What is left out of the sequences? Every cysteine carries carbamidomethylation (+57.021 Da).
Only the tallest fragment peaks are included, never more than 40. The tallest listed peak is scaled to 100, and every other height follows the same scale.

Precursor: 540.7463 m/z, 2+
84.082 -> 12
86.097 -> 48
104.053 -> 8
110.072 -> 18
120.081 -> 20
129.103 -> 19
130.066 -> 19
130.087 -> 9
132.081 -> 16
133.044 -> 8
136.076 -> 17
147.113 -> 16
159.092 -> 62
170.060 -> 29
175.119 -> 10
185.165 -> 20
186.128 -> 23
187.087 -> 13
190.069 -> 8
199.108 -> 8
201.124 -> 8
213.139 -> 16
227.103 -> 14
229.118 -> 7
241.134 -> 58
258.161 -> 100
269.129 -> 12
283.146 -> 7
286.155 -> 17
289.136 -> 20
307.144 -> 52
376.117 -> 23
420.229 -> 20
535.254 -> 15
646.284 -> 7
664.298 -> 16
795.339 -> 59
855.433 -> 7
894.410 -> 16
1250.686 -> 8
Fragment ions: a2 (258.16), immonium W (159.09), y6 (795.34), y2 (307.14), immonium L/I (86.10), int. MED (376.12), y3 (420.23), y1-H2O (129.10), b2 (286.16), y1 (147.11), y5 (664.30), y7 (894.41), y4 (535.25), immonium K-NH3 (84.08), y1-NH3 (130.09), int. DL-CO (201.12), immonium M (104.05), immonium C(cam) (133.04), int. DL (229.12), y5-H2O (646.28)
Possible identities:
1) WVMEDLCK [very high]
PTMs: only the fixed ones; Theoretical neutral mass: 1079.4780 Da; Precursor error: +0.1 ppm; Share of listed intensity explained: 60%; Bond coverage: 7 of 7; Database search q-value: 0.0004

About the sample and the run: The sample is from Sordaria macrospora. Conditions of this sample: material: mycelium; medium: Sordaria Westergaard's medium with 50 nM biotin and 40 mg/L arginine; time: 4 days growth; treatment: biotin boost 10 µM, 30 min; extract: biotin affinity purification (Strep-Tactin). Proteolytic enzyme: trypsin. Spectra were acquired on Q Exactive HF. Multiply charged fragments may be listed at their singly charged m/z, since the data were charge-deconvoluted.